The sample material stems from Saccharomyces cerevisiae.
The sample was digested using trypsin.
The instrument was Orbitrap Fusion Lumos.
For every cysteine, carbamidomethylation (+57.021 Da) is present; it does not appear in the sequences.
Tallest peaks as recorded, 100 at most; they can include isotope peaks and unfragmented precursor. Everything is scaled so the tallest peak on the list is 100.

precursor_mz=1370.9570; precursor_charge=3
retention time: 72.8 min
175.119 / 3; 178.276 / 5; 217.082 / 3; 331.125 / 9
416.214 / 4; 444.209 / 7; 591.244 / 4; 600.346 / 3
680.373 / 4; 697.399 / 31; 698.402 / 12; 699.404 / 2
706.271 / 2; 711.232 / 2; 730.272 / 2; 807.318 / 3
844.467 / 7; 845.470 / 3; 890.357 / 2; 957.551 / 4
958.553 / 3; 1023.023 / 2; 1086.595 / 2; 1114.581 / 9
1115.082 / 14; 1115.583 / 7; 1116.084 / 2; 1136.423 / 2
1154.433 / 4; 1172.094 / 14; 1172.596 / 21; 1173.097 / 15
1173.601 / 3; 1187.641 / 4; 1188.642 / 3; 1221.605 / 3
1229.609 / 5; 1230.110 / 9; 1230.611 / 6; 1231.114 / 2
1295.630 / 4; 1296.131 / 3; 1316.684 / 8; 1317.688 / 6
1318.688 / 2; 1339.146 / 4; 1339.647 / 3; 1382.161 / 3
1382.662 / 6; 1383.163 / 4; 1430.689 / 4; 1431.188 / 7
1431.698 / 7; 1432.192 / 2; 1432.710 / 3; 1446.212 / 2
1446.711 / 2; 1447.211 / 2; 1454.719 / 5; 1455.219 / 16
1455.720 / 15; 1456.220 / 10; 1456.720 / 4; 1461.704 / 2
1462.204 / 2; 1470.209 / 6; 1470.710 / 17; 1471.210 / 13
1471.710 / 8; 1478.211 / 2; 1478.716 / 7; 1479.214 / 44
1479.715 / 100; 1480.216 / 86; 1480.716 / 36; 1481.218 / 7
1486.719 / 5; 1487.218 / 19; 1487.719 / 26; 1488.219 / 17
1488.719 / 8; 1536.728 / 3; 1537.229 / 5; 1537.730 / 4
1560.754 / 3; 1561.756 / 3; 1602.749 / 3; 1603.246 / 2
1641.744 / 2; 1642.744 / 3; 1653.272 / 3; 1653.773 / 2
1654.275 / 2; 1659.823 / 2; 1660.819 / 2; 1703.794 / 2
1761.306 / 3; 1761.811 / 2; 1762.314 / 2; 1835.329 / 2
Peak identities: 175.119 y_1+ +R, 600.346 y_5+, 697.399 y_6+ +P, 844.467 y_7+ +F, 957.551 y_8+ +L, 1086.595 y_9+ +E, 1187.641 y_10+ +T, 1316.684 y_11+ +E, 1560.754 y_13+ +ED, 1659.823 y_14+ +V, 1114.581 y_19++, 1172.094 y_20++ +D, 1229.609 y_21++ +N[Deamidated], 1382.161 y_24++ +SSM, 1430.689 y_25++ +P, 1479.214 y_26++ +P, 1536.728 y_27++ +D, 217.082 b_2+ +SE, 331.125 b_3+ +N, 444.209 b_4+ +L, 591.244 b_5+ +M[Oxidation], 706.271 b_6+ +D, 807.318 b_7+ +T, 1154.433 b_10+ +TMD, 680.373 y_6-NH3+, 1470.209 y_26-H2O++, 1470.710 y_26-NH3++, 890.357 b_8-H2O+, 1136.423 b_10-H2O+, 416.214 a_4+, 698.402 y_6+ M+1, 699.404 y_6+ M+2, 845.470 y_7+ M+1, 958.553 y_8+ M+1, 1115.082 y_19++ M+1, 1115.583 y_19++ M+2, 1116.084 y_19++ M+3, 1172.596 y_20++ M+1, 1173.097 y_20++ M+2, 1173.601 y_20++ M+3, 1188.642 y_10+ M+1, 1230.110 y_21++ M+1, 1230.611 y_21++ M+2, 1231.114 y_21++ M+3, 1317.688 y_11+ M+1, 1318.688 y_11+ M+2, 1382.662 y_24++ M+1, 1383.163 y_24++ M+2, 1431.188 y_25++ M+1, 1431.698 y_25++ M+2, 1432.192 y_25++ M+3, 1471.210 y_26-NH3++ M+1, 1471.710 y_26-NH3++ M+2, 1479.715 y_26++ M+1, 1480.216 y_26++ M+2, 1480.716 y_26++ M+3, 1537.229 y_27++ M+1, 1537.730 y_27++ M+2, 1561.756 y_13+ M+1, 1660.819 y_14+ M+1
Best candidate: SENLM[Oxidation]DTTMDPPSSMN[Deamidated]DALREVVEDETELFPPNLTR - 99%
PTMs: oxidation on M5 and deamidation on N16
Molecular formula: C171H272N44O67S3
Precursor mass error: +2.4 ppm
Backbone bonds with an ion: 23 of 35
From protein: DNA replication licensing factor MCM7 (MCM7, P38132)